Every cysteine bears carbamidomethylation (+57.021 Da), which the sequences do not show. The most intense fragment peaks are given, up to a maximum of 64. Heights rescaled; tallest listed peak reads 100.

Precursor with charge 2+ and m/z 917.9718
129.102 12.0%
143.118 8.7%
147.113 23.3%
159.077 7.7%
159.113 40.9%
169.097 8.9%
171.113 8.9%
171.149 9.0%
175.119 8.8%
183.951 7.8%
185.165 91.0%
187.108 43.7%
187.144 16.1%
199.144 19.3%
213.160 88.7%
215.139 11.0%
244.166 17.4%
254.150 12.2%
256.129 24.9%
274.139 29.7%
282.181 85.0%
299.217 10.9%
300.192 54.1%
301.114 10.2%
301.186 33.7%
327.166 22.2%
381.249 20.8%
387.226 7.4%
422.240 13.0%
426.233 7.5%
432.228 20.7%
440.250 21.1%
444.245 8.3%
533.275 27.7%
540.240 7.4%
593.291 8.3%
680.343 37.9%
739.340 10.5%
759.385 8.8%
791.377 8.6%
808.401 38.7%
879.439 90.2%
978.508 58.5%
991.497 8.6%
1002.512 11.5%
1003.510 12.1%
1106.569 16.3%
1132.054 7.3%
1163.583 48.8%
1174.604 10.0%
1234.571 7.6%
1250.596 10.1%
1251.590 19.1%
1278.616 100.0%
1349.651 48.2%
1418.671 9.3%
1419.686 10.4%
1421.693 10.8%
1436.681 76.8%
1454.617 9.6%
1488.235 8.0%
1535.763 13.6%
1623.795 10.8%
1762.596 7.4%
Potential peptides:
1. IVSVSAN[Deamidated]GQVAQFTMGPK, probability 99%
Calculated monoisotopic mass: 1833.9295 Da | Protein match: Leukotriene A(4) hydrolase (lta4h, A0A8P4G1J4) | Location: 59-76 | Taxon: Dicentrarchus labrax | Measured neutral mass: 1833.929 Da | Order not shown by the fragments: I1-V2
Identified fragments:
129.10: y1-H2O
143.12: internal VA-CO
147.11: y1
159.08: internal SA
159.11: internal VS-CO
169.10: internal VS-H2O
171.11: internal VA
185.17: a2
187.11: internal VS
213.16: b2
244.17: y2
256.13: internal SVS-H2O
274.14: internal SVS
282.18: b3-H2O
300.19: b3
301.11: internal N[Deamidated]GQ
301.19: y3
381.25: b4-H2O
432.23: y4
533.28: y5
680.34: y6
791.38: y7-NH3
808.40: y7
879.44: y8
978.51: y9
1106.57: y10
1163.58: y11
1278.62: y12
1349.65: y13
1418.67: y14-H2O
1419.69: y14-H2O 13C
1436.68: y14
1535.76: y15

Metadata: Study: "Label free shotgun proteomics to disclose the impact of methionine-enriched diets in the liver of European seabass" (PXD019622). The analysed material came from Dicentrarchus labrax. Experimental condition: material: liver; time: 85 days of feeding. The digestion used trypsin. Measured on Q Exactive.